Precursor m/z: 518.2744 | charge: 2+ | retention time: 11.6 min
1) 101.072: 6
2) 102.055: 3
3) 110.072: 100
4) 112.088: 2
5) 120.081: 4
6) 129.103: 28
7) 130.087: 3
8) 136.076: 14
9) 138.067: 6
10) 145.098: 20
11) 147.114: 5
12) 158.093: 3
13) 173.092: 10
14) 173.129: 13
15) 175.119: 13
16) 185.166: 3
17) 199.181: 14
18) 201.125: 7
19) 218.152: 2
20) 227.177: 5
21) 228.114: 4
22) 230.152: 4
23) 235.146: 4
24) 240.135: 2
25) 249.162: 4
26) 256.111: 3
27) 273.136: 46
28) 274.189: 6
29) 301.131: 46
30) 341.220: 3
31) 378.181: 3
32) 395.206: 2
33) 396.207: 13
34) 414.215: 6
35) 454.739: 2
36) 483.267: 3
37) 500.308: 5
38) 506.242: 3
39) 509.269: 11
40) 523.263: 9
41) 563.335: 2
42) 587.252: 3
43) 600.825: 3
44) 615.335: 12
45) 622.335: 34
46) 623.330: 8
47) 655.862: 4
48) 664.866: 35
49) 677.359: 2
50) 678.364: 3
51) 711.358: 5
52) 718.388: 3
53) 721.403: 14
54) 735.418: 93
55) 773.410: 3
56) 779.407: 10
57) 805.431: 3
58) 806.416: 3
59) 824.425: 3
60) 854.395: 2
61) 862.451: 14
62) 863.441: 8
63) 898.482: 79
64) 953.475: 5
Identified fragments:
175.12,y1
395.21,y3
523.26,y4
622.34,y5
735.42,y6
898.48,y7
301.13,b2
414.22,b3
158.09,y1-17
378.18,y3-17
506.24,y4-17
718.39,y6-17
396.21,b3-18
623.33,b5-18
273.14,a2
509.27,p-18^2
341.22,int(IVQ)
101.07,imm(Q)
110.07,imm(H)
112.09,imm(R-17)
136.08,imm(Y)
Peptide candidates:
1. HYIVQYGR (prob. 99%)
Modified residues: none
Mass error: +4.3 ppm
Explained intensity: 63%
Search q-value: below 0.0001
From protein: Glutamate synthase large subunit-like protein (DEACI_3486, A0A8S0Y4J8)
Location: 182-189
Species: Acididesulfobacillus acetoxydans
Measured neutral mass: 1034.534 Da
Stretches of unproven order: Y6-G7

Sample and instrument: The sample was sourced from Acididesulfobacillus acetoxydans. The enzyme used for digestion was trypsin. Acquisition: HCD on Orbitrap Exploris 480.